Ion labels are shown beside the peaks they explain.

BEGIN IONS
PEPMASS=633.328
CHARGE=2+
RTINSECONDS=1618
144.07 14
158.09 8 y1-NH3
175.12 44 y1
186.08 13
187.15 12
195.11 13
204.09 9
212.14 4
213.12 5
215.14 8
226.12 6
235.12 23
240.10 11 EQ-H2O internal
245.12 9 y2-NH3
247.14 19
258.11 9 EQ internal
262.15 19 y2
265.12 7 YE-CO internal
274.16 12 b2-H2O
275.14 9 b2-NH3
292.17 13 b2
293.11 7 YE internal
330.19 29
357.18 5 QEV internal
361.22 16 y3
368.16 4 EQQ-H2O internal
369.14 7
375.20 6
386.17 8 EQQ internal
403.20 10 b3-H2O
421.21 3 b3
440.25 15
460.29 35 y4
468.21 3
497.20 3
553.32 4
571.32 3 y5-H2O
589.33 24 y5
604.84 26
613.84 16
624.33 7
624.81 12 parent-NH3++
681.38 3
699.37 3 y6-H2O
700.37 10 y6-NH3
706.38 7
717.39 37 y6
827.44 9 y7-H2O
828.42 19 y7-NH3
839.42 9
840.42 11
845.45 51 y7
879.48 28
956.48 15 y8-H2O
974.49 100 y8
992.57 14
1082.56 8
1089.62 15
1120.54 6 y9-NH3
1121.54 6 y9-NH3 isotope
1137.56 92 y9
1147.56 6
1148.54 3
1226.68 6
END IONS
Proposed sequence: KYEQQEVVSR
Estimated confidence: high, 99%
Formula: C54H88N16O19
Calculated mass: 1264.6412 Da
Share of listed intensity explained: 64%
Protein match: Drebrin-like protein (DBNL, A0A5F5PJ10)
Residues: 373-382
Taxon: Equus caballus
Residues the ladder does not order: none

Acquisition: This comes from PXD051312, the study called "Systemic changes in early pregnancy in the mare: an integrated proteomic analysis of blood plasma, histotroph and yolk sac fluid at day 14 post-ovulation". Sample species: Equus caballus. Digested with trypsin. Fragmented using HCD.